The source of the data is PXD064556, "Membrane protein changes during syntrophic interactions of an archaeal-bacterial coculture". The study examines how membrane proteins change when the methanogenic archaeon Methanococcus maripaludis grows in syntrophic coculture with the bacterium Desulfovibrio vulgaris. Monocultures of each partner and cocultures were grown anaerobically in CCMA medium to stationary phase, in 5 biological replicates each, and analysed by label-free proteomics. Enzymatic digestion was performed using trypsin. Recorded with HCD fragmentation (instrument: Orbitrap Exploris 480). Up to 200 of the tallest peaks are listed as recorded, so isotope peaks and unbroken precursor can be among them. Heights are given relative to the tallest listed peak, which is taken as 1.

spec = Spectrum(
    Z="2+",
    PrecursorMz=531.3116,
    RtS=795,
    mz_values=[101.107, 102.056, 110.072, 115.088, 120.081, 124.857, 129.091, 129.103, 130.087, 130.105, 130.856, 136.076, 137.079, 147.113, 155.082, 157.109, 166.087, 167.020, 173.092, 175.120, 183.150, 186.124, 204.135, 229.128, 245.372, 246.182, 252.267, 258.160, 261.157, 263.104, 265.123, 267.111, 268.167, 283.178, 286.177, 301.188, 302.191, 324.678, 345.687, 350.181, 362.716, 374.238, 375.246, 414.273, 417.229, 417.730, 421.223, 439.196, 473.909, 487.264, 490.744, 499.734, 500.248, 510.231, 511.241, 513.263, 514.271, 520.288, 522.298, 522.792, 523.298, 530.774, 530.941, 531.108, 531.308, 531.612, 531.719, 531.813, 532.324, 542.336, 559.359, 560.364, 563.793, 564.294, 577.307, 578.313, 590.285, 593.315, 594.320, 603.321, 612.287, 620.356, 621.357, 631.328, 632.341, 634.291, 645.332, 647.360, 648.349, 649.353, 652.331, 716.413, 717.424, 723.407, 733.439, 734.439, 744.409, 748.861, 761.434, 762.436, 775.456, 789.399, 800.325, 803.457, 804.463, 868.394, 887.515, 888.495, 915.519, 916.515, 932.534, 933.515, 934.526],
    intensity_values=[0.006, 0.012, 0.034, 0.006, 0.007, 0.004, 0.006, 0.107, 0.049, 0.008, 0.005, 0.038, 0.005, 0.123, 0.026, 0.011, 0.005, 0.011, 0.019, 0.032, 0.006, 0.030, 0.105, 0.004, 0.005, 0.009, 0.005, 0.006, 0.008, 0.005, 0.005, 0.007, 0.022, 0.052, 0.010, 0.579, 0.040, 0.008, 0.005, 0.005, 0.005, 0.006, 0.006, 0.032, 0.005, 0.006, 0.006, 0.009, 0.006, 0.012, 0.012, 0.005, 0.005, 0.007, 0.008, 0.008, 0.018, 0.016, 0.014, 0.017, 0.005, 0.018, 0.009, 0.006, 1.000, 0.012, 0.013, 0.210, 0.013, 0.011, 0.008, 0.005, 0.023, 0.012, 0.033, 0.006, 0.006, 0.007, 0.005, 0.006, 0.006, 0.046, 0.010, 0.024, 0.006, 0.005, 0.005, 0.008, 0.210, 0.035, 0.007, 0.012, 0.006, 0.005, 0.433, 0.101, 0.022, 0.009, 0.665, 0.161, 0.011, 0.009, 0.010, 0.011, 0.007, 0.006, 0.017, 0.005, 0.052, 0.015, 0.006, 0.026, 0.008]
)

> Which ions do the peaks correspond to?
531.31 is parent^2+, 761.43 is b7, 301.19 is y3, 733.44 is a7, 648.35 is b6, 531.81 is parent^2+ M+1, 762.44 is b7 M+1, 147.11 is y1, 129.10 is y1-H2O, 204.14 is y2, 734.44 is a7 M+1, 283.18 is y3-H2O, 130.09 is y1-NH3, 620.36 is a6, 302.19 is y3 M+1, 136.08 is imm. Y, 649.35 is b6 M+1, 577.31 is b5, 414.27 is y4, 186.12 is y2-H2O, 155.08 is internal PG, 631.33 is b6-NH3, 744.41 is b7-NH3, 268.17 is internal LPG, 522.79 is parent-NH3^2+, 520.29 is b4, 542.34 is y6, 621.36 is a6 M+1, 130.11 is y1-H2O M+1, 324.68 is b6^2+, 578.31 is b5 M+1, 421.22 is b3, 101.11 is imm. K, 258.16 is b2, 523.30 is parent-NH3^2+ M+1, 137.08 is imm. Y M+1

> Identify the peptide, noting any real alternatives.
1. RTYVGALPGK, confident, 99%
Further peaks fit a co-eluting peptide: ATHEALDEYGKINK, charge 3, m/z 530.27; its peaks: 173.09 is b2, 261.16 is y2, 374.24 is y3, 439.20 is b4, 510.23 is b5, 559.36 is y5